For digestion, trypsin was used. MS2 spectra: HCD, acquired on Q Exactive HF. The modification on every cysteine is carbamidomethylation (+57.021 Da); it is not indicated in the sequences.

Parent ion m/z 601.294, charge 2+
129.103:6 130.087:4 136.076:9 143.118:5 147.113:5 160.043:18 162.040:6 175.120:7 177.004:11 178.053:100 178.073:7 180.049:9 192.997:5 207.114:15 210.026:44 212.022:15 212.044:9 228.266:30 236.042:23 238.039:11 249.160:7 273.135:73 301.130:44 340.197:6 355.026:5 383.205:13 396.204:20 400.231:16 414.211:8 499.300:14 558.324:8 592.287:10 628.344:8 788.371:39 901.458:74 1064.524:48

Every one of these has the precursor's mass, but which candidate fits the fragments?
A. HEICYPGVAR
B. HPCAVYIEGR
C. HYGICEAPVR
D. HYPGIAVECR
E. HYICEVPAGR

Answer: E, HYICEVPAGR. Per candidate, the matched b and y ions number 3 for A, 2 for B, 4 for C, 4 for D and 9 for E.

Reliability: 99%
Peak labels: 901.46 (y_8), 273.14 (a_2), 1064.52 (y_9), 301.13 (b_2), 788.37 (y_7), 396.20 (b_3-H2O), 400.23 (y_4), 499.30 (y_5), 383.21 (y_4-NH3), 592.29 (precursor-H2O(2+)), 136.08 (imm. Y), 414.21 (b_3), 628.34 (y_6), 175.12 (y_1)